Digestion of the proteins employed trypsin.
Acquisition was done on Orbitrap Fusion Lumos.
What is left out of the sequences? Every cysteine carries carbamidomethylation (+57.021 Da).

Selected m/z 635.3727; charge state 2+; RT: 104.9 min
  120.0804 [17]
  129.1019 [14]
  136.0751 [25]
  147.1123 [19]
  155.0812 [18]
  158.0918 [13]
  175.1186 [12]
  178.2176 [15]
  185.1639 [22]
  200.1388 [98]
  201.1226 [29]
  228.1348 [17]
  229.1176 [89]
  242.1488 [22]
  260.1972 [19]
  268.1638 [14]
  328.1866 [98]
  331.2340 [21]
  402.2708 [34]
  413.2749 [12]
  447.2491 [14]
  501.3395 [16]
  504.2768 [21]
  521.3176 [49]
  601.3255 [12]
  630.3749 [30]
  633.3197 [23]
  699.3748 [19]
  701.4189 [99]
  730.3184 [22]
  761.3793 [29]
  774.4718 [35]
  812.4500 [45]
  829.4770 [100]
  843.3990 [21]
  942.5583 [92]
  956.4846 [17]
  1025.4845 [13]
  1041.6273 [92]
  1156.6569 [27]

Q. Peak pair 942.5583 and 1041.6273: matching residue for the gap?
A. That is a gap of 99.0690, so it matches valine (V) (residue mass 99.0684).

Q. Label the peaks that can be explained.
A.
y1 147.11
y2 260.20
y3 331.23
y4 402.27
y5 501.34
y7 701.42
y8 829.48
y9 942.56
y10 1041.63
y10^2 521.32
y11 1156.66
b2 229.12
b3 328.19
y1-H2O 129.10
y8-NH3 812.45
a2 201.12
internal LQ 242.15

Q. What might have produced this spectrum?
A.
1. IDVLQAEVAALK (almost certain, 99%)

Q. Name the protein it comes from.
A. Rab-3A-interacting protein (RAB3IP, Q96QF0), residues 245 to 256.

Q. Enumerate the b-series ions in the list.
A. b2 and b3.